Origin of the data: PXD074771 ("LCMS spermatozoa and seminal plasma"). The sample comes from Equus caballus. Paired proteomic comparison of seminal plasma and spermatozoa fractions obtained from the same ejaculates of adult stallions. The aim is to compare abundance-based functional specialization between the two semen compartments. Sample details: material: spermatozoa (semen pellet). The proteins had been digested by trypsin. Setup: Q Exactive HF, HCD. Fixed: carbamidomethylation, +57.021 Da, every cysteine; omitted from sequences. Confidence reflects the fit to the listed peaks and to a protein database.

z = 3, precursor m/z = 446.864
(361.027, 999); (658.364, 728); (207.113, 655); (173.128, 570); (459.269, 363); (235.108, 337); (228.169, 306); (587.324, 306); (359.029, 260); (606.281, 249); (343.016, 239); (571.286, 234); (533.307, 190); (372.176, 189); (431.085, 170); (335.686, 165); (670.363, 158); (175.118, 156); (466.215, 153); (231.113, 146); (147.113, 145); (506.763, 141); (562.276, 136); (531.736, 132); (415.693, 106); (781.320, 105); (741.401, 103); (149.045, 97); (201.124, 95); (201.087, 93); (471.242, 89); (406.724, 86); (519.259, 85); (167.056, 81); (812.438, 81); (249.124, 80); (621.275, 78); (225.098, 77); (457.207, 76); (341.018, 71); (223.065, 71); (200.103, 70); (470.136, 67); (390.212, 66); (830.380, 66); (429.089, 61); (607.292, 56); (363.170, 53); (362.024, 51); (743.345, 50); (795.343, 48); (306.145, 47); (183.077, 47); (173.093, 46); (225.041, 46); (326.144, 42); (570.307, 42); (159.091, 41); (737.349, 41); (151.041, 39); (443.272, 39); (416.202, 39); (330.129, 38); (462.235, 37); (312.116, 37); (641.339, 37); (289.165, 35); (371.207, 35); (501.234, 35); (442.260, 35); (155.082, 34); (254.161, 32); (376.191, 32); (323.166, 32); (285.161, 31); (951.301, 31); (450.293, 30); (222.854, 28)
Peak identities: 175.12 [y1]; 249.12 [a2]; 363.17 [y7-H2O++]; 372.18 [y7++]; 390.21 [y4]; 415.69 [y8++]; 457.21 [y9-H2O++]; 466.22 [y9++]; 501.23 [y5-H2O]; 519.26 [y5]; 531.74 [y10++]; 606.28 [y6]; 743.35 [y7]; 830.38 [y8]
Proposed sequence: EFMTSHSEAGSR
Reliability: fairly confident, 90%
Could also be: none
Mods: none; Calculated mass: 1337.5670 Da; Intensity explained: 15%; Bonds covered: 8 of 11; Residues the ladder does not order: E1-F2, A9-S11
Probable second peptide in the scan: AYAQGINR (2+, m/z 446.74): 235.11 [b2]; 289.17 [y2]; 306.15 [b3]; 459.27 [y4]; 587.32 [y5]; 658.36 [y6]